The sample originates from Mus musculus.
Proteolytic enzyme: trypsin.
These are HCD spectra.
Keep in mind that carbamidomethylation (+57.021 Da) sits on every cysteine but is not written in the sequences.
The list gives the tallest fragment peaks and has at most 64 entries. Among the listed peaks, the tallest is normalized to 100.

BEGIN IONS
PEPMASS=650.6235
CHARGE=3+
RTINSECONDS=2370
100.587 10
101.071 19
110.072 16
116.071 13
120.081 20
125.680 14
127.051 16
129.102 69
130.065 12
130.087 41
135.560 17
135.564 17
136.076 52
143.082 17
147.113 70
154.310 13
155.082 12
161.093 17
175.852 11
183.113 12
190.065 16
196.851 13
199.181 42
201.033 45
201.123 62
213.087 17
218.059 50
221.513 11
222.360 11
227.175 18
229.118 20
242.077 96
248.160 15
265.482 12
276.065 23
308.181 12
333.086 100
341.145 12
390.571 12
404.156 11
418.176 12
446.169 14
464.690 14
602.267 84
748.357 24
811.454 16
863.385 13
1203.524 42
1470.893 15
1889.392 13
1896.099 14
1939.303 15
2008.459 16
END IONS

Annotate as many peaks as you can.
101.071 is Q immonium, 110.072 is H immonium, 116.071 is y2-NH3++, 120.081 is F immonium, 129.102 is y1-H2O+, 130.087 is y1-NH3+, 147.113 is y1+, 190.065 is a2+, 218.059 is b2+, 248.160 is y2+, 333.086 is b3+, 341.145 is PDQ internal, 418.176 is a4+, 446.169 is b4+, 602.267 is y10++, 748.357 is y6+, 863.385 is y7+, 1203.524 is y10+

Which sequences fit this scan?
GCDLISTPDQDHTDFTK (99%)

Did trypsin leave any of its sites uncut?
No site was missed.

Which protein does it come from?
Thiamine pyrophosphokinase 1 (Tpk1, Q9R0M5), residues 87 to 103.

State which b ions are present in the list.
b2, b3 and b4.

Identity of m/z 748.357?
The ion y6+ accounts for m/z 748.357: the last 6 residues (HTDFTK), charge 1+.